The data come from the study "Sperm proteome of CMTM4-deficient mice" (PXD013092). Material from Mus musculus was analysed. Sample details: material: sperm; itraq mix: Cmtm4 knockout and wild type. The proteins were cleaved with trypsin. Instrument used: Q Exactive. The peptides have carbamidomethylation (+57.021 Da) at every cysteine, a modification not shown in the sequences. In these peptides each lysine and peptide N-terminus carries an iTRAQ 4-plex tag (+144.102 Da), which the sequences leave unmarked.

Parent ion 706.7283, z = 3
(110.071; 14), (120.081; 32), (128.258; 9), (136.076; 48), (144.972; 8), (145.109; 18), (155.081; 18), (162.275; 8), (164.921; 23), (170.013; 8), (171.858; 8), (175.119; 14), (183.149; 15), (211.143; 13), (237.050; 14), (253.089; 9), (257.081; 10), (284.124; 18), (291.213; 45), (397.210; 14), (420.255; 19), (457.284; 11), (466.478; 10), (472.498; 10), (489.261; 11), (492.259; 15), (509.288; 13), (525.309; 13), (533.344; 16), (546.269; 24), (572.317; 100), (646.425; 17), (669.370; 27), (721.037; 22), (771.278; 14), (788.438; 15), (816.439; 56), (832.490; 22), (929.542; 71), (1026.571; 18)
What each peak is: 291.213: y1 +K, 420.255: y2 +E, 533.344: y3 +L, 646.425: y4 +L, 832.490: y6 +GE, 929.542: y7 +P, 457.284: b3 +LAQ, 572.317: b4 +D, 669.370: b5 +P, 816.439: b6 +F, 1026.571: b8 +PL, 788.438: a6, 155.081: internal-PG, 183.149: internal-PL-CO, 211.143: internal-PL, 284.124: internal-PGE, 397.210: internal-PGEL, 120.081: immonium F, 136.076: immonium Y, 145.109: intact tag
What it could be:
- LAQDPFPLYPGELLEK: 99%
Chemical formula: C95[13C]6H156N20[15N]2O27; Calculated monoisotopic mass: 2117.1652 Da; Precursor error: -1.0 ppm; Explained intensity: 70%; Backbone bonds with an ion: 11 of 15; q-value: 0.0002; Residues whose order the peaks leave open: L1-Q3, P7-L8, G11-E12